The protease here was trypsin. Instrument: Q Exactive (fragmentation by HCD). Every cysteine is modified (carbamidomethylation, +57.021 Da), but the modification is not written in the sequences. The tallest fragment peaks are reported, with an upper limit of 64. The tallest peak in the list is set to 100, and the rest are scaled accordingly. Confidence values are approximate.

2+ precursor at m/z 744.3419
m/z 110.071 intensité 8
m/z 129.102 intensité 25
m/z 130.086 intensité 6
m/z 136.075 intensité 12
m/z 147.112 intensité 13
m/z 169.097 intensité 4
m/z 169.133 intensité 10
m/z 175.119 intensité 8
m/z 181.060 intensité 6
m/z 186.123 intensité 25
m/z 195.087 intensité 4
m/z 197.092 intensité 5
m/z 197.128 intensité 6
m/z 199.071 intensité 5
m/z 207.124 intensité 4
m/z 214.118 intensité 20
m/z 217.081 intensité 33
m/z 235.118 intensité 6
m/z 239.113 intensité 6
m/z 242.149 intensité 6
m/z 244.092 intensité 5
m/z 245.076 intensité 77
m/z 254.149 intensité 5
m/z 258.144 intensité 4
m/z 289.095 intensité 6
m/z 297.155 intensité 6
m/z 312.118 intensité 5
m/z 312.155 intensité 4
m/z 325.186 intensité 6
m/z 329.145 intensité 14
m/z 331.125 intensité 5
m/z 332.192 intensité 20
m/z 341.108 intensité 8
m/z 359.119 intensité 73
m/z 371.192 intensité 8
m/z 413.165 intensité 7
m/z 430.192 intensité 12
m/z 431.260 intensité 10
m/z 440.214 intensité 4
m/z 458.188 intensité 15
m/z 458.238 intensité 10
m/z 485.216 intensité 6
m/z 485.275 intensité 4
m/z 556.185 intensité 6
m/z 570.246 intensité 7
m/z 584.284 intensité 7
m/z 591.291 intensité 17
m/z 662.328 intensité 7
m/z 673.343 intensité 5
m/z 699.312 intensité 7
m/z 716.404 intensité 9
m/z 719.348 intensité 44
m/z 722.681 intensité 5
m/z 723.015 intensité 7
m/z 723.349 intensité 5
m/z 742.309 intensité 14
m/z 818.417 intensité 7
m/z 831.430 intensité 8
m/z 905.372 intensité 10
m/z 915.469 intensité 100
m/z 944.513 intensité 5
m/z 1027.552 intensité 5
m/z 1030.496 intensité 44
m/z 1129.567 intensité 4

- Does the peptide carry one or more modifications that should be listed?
  No modification to report.

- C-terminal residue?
  Lysine, K.

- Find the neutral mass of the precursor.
  Mass (neutral) 1486.669 Da, computed as (m/z − 1.00728) × 2.

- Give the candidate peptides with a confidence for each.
  DENVDPVGACVGQK
Conf.: 99%
Alternative assignments: none found

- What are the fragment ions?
  y(1)-H2O 129.102, y(1)-NH3 130.086, y(1) 147.112, internal PV-CO 169.133, internal NV-CO 186.123, internal PV 197.128, internal NV 214.118, a(2) 217.081, internal EN 244.092, b(2) 245.076, internal PVG 254.149, y(2)-NH3 258.144, internal GAC 289.095, internal VDP 312.155, internal PVGA 325.186, internal NVD 329.145, a(3) 331.125, y(3) 332.192, b(3)-H2O 341.108, b(3) 359.119, a(4) 430.192, y(4) 431.260, b(4) 458.188, y(9)++ 458.238, internal PVGAC 485.216, b(5)-NH3 556.185, internal PVGACV 584.284, y(5) 591.291, y(6) 662.328, y(7) 719.348, y(8) 818.417, y(9) 915.469, y(10) 1030.496, y(11) 1129.567

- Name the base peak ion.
  m/z 915.469 is assigned as y(9), that is, the last 9 residues (PVGACVGQK), charge 1+.

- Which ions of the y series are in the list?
  y1, y3, y4, y5, y6, y7, y8, y9, y10 and y11.

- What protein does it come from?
  Transcription termination/antitermination protein NusA (nusA, A3DE47, Acetivibrio thermocellus), residues 241 to 254.

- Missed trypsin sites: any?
  Missed cleavages: none.